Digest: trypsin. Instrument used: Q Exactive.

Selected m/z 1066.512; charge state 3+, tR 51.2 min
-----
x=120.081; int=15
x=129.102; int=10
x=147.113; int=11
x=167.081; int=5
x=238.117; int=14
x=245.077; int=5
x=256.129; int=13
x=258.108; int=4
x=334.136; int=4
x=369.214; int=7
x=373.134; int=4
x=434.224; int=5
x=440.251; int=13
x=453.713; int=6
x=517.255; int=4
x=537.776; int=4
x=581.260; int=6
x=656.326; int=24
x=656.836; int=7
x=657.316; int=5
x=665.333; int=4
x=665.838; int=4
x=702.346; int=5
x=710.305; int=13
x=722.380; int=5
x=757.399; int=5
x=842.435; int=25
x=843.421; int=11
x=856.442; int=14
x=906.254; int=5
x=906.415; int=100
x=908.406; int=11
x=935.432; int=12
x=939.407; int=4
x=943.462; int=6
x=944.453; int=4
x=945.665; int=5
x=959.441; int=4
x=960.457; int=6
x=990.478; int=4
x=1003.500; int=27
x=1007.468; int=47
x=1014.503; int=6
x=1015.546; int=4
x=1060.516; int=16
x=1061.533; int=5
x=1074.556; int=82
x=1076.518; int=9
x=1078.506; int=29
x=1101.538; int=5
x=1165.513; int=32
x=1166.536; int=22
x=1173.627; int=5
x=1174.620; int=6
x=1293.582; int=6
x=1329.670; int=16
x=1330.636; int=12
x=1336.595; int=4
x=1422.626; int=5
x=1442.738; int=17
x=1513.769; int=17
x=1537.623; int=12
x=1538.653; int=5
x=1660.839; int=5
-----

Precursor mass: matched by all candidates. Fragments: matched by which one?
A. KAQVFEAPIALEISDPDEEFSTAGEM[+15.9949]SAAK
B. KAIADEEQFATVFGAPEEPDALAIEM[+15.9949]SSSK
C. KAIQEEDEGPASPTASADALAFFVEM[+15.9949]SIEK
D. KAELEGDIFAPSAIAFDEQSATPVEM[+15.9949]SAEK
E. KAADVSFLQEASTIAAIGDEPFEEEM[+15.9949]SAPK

Option D.

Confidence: high, 99%
Annotated peaks: 120.081: Imm-F, 129.102: y1-18, 147.113: y1, 238.117: int APS-18, 245.077: int DE, 256.129: int APS, 258.108: int EQ, 334.136: int AFD, 369.214: int PSAI, 373.134: int DEQ, 434.224: y4, 440.251: int PSAIA, 453.713: y8^2+, 537.776: b10^2+, 581.260: y5, 656.326: b13-18^2+, 656.836: b13-17^2+, 665.333: b13^2+, 665.838: b13^2+ iso1, 710.305: y6, 757.399: b15^2+, 856.442: b8, 906.415: y8, 944.453: b18-17^2+, 1003.500: b9, 1007.468: y9, 1014.503: y10-64, 1060.516: b20^2+, 1074.556: b10, 1078.506: y10, 1101.538: y11-64, 1293.582: y12, 1329.670: b13, 1422.626: y13, 1442.738: b14, 1513.769: b15, 1660.839: b16